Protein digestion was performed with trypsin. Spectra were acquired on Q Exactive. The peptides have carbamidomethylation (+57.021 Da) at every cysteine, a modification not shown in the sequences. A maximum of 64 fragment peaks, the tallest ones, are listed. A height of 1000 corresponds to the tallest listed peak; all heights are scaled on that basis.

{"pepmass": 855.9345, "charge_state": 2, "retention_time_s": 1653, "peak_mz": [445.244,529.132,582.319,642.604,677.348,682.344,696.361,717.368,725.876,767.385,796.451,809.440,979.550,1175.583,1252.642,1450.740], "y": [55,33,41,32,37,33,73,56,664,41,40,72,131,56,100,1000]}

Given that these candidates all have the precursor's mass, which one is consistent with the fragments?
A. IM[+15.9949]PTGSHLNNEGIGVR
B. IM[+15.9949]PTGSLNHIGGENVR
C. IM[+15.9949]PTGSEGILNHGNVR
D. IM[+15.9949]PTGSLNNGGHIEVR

IM[+15.9949]PTGSEGILNHGNVR, option C.

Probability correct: 0.99
What each peak is: 582.32 is y5; 696.36 is y6; 809.44 is y7; 979.55 is y9; 1252.64 is y12; 677.35 is y13(2+); 1450.74 is y14; 725.88 is y14(2+); 717.37 is y14-NH3(2+)